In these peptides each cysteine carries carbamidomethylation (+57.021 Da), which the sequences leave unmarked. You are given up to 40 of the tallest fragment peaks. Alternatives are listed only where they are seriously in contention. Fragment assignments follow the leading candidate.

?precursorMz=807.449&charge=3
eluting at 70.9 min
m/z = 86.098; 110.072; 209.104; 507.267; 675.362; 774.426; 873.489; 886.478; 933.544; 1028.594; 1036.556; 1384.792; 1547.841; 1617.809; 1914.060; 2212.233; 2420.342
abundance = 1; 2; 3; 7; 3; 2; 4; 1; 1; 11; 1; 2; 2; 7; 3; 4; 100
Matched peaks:
m/z 86.098: imm L/I
m/z 110.072: imm H
m/z 209.104: b_2
m/z 507.267: b_5
m/z 675.362: b_7
m/z 774.426: b_8
m/z 873.489: b_9
m/z 1028.594: y_10
m/z 1036.556: b_10
m/z 1547.841: y_15
m/z 1914.060: y_19
m/z 2212.233: y_22
m/z 2420.342: prec
Proposed peptide: HAANIPAVVYGGNKPAESVTILAK [fairly high]
Modifications: none
Matched intensity: 93%
Backbone bonds with an ion: 7 of 23
Source protein: Large ribosomal subunit protein bL25 (rplY, A0AAE2U4I8)
Neutral mass: 2419.325 Da

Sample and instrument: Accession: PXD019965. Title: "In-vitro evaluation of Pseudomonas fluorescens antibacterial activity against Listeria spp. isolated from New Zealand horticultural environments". This sample is of Pseudomonas fluorescens origin. Cultures grown 24 h in BHI broth, pelleted; whole-cell lysates urea-denatured, cysteines alkylated with iodoacetamide, trypsin digested; nanoLC-MS/MS on TripleTOF 6600 with information-dependent acquisition, ProteinPilot search against UniProt P. fluorescens. Sample details: material: cells; medium: BHI broth; time: 24 h growth; extract: whole-cell lysate, tryptic digest. The peptides result from digestion with trypsin. Mass spectrometer used: TripleTOF 6600.